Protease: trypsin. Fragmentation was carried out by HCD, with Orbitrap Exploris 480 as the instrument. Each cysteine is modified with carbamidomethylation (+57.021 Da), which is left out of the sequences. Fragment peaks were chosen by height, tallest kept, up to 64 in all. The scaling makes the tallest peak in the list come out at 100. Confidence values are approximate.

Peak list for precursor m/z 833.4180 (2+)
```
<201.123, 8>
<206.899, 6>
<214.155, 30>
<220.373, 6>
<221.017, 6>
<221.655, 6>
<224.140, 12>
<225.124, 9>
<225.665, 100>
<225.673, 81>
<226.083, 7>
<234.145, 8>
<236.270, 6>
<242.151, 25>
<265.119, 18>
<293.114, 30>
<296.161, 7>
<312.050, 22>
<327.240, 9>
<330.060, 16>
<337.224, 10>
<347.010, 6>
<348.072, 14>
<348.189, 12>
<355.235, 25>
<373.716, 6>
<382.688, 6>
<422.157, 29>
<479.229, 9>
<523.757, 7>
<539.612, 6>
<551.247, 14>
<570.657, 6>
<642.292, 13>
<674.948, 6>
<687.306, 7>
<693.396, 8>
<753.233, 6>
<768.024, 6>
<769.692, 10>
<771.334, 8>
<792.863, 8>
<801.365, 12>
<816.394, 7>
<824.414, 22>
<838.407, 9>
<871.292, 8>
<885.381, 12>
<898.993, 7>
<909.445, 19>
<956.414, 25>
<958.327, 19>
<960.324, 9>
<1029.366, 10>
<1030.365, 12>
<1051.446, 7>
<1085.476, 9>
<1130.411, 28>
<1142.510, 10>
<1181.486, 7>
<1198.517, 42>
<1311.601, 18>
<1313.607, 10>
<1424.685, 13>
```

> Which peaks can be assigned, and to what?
{"y2 +SK": 234.145, "y3 +N": 348.189, "y4 +M": 479.229, "y5 +Y": 642.292, "y6 +E": 771.334, "y7 +N": 885.381, "y8 +A": 956.414, "y10 +NQ": 1198.517, "y11 +I": 1311.601, "y12 +L": 1424.685, "b2 +QL": 242.151, "b3 +L": 355.235, "y10-NH3": 1181.486, "b2-H2O": 224.140, "b2-NH3": 225.124, "b3-H2O": 337.224, "b6-NH3": 693.396, "a2": 214.155, "a3": 327.240, "precursor-H2O²⁺": 824.414}

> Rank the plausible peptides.
QLLINQANEYMNSK
Confidence: 0.99

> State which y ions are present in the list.
y2, y3, y4, y5, y6, y7, y8, y10, y11 and y12.

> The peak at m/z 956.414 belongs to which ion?
That peak, m/z 956.414, is y8: the last 8 residues (ANEYMNSK), charge 1+.